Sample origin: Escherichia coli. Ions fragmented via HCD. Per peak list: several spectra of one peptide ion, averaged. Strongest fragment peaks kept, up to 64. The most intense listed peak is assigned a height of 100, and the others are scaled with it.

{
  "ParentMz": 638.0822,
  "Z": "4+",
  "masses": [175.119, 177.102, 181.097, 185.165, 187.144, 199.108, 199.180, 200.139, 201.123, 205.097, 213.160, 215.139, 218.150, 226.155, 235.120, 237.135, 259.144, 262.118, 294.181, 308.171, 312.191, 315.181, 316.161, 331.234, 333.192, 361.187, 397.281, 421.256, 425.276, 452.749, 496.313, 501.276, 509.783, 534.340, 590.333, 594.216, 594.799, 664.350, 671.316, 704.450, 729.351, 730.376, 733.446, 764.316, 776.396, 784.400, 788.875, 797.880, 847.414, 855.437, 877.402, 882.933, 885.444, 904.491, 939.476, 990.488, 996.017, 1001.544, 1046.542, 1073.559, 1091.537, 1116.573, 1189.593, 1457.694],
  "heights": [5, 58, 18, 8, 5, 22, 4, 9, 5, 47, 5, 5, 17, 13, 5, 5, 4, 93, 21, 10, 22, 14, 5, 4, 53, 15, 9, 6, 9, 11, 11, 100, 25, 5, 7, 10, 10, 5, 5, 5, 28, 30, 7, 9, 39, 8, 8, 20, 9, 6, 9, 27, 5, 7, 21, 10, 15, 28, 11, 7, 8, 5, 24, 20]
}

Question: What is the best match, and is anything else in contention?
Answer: GFGVPTLIAVHPEN[Deamidated]DPKGEGMAIAK, 0.99

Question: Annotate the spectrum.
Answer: 501.276 (y10²⁺), 262.118 (b3), 177.102 (a2), 333.192 (a4), 205.097 (b2), 776.396 (y8), 730.376 (y21³⁺), 1001.544 (y10), 729.351 (y14²⁺), 882.933 (y17²⁺), 199.108 (internal-PT), 312.191 (internal-PTL), 294.181 (internal-PTL-H2O), 939.476 (y18²⁺), 1457.694 (y14), 797.880 (y15²⁺), 181.097 (internal-PT-H2O), 218.150 (y2), 996.017 (y19²⁺), 361.187 (b4), 226.155 (internal-PK), 1046.542 (y20²⁺), 496.313 (internal-PTLIA), 452.749 (y9²⁺), 308.171 (internal-AVH), 397.281 (internal-LIAV), 847.414 (y16²⁺), 200.139 (y2-H2O), 425.276 (internal-PTLI), 788.875 (y15-H2O²⁺), 590.333 (y6), 904.491 (y9), 421.256 (internal-IAVH), 201.123 (y2-NH3), 187.144 (internal-TL-CO), 215.139 (internal-TL), 237.135 (internal-VH), 664.350 (y19³⁺), 1116.573 (y11), 235.120 (internal-HP), 331.234 (y3)

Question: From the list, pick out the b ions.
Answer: b2, b3 and b4.

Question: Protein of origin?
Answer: Ketol-acid reductoisomerase (NADP(+)) (ilvC, P05793), residues 168 to 192.

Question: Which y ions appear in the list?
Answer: y2, y3, y6, y8, y9, y10, y11, y14, y15, y16, y17, y18, y19, y20 and y21.

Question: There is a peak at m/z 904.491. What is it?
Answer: That's y9 at m/z 904.491, in other words the last 9 residues (KGEGMAIAK), charge 1+.